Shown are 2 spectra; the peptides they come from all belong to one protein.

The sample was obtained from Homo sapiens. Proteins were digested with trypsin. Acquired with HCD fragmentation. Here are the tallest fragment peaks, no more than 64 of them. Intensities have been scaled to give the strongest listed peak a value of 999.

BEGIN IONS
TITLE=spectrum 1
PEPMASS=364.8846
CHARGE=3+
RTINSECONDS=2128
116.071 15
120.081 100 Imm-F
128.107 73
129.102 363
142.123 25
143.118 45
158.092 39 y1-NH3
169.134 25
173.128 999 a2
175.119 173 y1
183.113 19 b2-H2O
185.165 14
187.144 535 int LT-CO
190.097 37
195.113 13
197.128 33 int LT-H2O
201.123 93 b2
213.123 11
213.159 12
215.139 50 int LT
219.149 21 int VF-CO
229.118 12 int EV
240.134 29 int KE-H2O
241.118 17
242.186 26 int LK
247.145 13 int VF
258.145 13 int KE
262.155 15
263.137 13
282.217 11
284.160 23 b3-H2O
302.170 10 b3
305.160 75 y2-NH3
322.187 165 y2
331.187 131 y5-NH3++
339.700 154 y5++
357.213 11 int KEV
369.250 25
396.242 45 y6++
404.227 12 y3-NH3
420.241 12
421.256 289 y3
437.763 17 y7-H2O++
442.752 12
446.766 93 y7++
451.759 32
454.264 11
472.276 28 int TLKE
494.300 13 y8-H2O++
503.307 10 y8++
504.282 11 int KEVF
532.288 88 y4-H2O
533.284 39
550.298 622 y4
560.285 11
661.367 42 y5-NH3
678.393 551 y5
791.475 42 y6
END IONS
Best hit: SLTLKEVFR (confidence 99%)

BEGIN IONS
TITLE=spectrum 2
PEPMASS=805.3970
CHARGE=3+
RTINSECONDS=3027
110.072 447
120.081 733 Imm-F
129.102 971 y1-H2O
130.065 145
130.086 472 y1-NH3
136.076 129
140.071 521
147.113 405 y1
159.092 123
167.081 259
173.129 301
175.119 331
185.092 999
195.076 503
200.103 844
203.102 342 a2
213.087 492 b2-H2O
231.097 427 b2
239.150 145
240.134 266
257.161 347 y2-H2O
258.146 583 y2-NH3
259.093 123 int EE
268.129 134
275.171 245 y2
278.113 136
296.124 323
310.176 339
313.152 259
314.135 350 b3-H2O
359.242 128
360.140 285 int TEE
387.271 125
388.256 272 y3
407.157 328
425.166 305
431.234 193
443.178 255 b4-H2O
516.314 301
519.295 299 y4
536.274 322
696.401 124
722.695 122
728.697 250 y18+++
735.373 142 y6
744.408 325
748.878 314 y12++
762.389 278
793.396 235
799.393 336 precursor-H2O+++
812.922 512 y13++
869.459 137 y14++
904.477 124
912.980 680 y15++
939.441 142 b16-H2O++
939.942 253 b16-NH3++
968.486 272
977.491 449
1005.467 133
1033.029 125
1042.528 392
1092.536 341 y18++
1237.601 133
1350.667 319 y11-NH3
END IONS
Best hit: ETTEESIKETERFVSEMLQK (confidence 99%)

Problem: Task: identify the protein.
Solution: Guanine deaminase (GDA, Q9Y2T3).

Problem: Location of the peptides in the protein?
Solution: ETTEESIKETERFVSEMLQK (182-201), SLTLKEVFR (362-370).

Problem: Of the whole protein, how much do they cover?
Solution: Residues covered: 29; residues in the protein: 454; coverage: 6%.